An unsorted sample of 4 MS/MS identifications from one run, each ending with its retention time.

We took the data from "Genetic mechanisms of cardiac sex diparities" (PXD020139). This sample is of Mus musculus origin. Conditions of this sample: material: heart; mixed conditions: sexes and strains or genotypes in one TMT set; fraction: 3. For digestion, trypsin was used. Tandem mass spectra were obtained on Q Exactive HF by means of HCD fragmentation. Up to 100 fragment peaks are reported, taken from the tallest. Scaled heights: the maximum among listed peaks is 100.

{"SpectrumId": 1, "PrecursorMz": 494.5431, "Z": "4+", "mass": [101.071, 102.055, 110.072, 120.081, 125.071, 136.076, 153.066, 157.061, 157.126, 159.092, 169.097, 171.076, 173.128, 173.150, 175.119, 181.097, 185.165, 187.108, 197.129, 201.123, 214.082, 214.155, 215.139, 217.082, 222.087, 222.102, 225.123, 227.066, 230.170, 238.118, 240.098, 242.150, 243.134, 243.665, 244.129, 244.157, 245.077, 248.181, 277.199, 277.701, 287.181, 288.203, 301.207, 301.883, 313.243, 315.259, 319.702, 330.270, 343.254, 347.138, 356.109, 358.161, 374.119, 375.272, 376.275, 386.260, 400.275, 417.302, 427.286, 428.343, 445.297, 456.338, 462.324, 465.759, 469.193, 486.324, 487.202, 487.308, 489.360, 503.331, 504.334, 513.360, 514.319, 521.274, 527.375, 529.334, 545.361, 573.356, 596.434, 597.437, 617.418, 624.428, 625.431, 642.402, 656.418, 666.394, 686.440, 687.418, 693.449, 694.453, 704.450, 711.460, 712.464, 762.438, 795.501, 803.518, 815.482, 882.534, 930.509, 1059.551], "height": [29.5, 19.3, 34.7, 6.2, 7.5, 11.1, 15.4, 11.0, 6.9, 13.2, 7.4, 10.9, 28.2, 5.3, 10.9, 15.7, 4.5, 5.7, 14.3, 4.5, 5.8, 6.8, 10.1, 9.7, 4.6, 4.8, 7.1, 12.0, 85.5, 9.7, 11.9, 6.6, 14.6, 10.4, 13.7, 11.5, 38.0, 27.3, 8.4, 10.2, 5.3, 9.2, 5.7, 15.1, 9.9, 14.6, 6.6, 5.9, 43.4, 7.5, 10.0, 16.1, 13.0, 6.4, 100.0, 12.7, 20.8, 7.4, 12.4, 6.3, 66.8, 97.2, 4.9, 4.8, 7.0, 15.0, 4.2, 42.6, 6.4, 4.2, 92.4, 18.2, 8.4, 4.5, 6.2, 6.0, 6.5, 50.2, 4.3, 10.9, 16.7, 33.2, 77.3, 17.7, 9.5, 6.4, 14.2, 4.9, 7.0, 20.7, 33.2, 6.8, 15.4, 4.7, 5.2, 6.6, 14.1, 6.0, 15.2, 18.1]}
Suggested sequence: SK[+229.1629]QLEDELVSLQK[+229.1629] (99%)
Ion assignments:
- y1, 376.275
- y2, 504.334
- whole tag, 230.170
- b2, 445.297
- b3, 573.356
- y2-NH3, 487.308
- y4, 704.450
- immonium Q, 101.071
- immonium E, 102.055
- b7, 1059.551
- y3, 617.418
- internal-LED, 358.161
- b6, 930.509
- y2-H2O, 486.324
- b4, 686.440
- b5, 815.482
- internal-EDE, 374.119
- b2-H2O, 427.286
- y2-NH3++, 244.157
- internal-EDE-H2O, 356.109
- y7-H2O++, 514.319
- a2, 417.302
- y5, 803.518
- a3, 545.361
- b3++, 287.181
- y4-NH3, 687.418
- b6++, 465.759
- b7-H2O++, 521.274
- internal-LEDE, 487.202
tR = 96.1 min

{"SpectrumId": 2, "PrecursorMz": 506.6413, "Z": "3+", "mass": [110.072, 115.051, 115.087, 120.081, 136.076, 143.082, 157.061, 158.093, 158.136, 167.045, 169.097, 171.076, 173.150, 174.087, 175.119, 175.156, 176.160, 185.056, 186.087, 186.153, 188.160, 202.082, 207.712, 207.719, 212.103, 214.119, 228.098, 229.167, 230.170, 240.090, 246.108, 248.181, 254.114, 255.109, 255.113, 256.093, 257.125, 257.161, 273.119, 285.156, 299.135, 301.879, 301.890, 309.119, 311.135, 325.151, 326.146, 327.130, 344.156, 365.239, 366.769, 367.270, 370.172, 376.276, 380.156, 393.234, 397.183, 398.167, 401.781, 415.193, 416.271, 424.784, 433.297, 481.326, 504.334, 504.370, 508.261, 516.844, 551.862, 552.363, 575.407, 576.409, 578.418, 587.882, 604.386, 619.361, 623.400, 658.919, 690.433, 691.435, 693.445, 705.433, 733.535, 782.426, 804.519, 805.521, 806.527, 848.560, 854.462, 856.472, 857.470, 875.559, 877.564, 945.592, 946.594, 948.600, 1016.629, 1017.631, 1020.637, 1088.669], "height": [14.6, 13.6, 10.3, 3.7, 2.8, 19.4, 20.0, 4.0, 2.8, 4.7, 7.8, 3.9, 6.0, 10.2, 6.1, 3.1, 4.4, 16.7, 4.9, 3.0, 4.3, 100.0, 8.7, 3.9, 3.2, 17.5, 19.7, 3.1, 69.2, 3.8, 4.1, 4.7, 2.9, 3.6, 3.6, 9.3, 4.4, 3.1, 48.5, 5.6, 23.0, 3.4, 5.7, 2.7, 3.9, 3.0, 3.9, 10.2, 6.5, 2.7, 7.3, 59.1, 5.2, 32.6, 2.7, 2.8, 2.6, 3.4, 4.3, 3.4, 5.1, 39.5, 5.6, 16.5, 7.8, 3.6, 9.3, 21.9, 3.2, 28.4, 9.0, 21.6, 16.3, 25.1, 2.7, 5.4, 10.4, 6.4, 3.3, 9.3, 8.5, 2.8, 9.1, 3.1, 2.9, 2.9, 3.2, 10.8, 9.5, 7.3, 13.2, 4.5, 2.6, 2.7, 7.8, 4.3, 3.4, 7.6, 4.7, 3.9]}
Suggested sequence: SNAAAAALDK[+229.1629]K[+229.1629] (99%)
Ion assignments:
- b2, 202.082
- whole tag, 230.170
- y2++, 367.270
- b3, 273.119
- y3++, 424.784
- y1, 376.276
- y6++, 552.363
- y7++, 587.882
- y5++, 516.844
- internal-AA, 143.082
- internal-AAA, 214.119
- b2-NH3, 185.056
- y4++, 481.326
- y3, 848.560
- y8++, 623.400
- internal-AA-CO, 115.087
- b4-NH3, 327.130
- a2, 174.087
- b3-NH3, 256.093
- y2, 733.535
- b4, 344.156
- y9++, 658.919
- internal-AAAA, 285.156
- y3-NH3++, 416.271
- internal-NA, 186.087
- internal-NAA, 257.125
- internal-NA-CO, 158.093
- b4-H2O, 326.146
- b3-H2O, 255.109
- b5, 415.193
- b5-NH3, 398.167
- b5-H2O, 397.183
tR = 46.7 min

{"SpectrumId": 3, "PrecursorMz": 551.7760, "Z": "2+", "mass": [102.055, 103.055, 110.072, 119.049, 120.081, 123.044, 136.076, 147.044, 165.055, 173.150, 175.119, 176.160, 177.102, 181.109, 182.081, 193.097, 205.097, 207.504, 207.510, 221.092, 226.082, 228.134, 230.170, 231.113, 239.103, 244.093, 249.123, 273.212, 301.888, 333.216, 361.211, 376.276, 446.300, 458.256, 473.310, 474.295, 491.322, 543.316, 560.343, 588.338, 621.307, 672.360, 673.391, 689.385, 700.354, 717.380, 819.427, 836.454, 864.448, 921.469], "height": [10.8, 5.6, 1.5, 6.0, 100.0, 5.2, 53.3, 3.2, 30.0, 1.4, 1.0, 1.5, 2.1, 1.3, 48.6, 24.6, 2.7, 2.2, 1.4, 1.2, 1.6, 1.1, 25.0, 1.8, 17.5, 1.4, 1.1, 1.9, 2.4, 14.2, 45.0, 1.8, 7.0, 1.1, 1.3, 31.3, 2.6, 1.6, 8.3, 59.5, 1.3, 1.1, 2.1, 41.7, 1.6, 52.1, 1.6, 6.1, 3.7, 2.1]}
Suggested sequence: [+229.1629]-MINEFGY (99%)
Ion assignments:
- immonium F, 120.081
- b3, 588.338
- immonium Y, 136.076
- b4, 717.380
- y1, 182.081
- b1, 361.211
- a4, 689.385
- b2, 474.295
- whole tag, 230.170
- y2, 239.103
- a1, 333.216
- immonium E, 102.055
- a3, 560.343
- a2, 446.300
- a5, 836.454
- b5, 864.448
- internal-FG, 205.097
- internal-FG-CO, 177.102
- b6, 921.469
- internal-NE-H2O, 226.082
- b4-NH3, 700.354
- internal-NE, 244.093
- y2-H2O, 221.092
- internal-IN, 228.134
tR = 118.0 min

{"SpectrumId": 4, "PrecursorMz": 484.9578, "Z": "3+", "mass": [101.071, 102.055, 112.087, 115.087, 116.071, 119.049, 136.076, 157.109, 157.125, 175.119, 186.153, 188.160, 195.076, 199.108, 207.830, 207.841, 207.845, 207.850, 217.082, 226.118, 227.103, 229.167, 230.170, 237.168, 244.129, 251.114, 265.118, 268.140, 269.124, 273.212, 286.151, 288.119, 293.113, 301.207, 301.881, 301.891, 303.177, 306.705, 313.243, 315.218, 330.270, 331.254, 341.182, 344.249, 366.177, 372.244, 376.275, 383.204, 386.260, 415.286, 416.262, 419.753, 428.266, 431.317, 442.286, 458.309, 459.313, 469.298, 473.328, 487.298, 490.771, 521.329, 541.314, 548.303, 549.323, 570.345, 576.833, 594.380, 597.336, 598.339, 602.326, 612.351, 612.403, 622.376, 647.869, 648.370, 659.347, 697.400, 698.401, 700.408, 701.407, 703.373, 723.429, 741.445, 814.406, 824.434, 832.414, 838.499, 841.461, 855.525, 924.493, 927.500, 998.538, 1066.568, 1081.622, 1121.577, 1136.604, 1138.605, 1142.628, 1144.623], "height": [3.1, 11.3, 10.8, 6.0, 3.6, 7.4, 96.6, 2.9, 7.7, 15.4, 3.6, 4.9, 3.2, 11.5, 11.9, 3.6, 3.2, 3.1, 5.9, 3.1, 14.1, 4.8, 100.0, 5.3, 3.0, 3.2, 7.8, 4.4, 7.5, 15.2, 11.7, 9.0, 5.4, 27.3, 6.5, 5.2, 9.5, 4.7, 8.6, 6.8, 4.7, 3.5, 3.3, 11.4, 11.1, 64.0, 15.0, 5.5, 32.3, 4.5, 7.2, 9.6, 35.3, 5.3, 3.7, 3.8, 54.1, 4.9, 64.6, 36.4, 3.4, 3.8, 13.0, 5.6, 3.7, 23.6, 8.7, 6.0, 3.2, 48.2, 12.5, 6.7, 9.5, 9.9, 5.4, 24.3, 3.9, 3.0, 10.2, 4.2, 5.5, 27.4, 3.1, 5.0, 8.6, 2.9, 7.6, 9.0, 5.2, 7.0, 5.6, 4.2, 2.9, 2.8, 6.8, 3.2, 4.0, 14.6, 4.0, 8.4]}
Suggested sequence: [+229.1629]-AAPEPERPK[+229.1629] (99%)
Ion assignments:
- whole tag, 230.170
- y2, 473.328
- b2, 372.244
- b4, 598.339
- y5++, 428.266
- b1, 301.207
- a4, 570.345
- a1, 273.212
- y1, 376.275
- y7++, 541.314
- a2, 344.249
- immonium E, 102.055
- immonium R-NH3, 112.087
- y5-NH3++, 419.753
- y3-NH3, 612.403
- y5-NH3, 838.499
- y8++, 576.833
- y5, 855.525
- y7, 1081.622
- y3++, 315.218
- internal-PER, 383.204
- y2++, 237.168
- y4-NH3, 741.445
- b3, 469.298
- y3-NH3++, 306.705
- b7++, 490.771
- b6, 824.434
tR = 39.8 min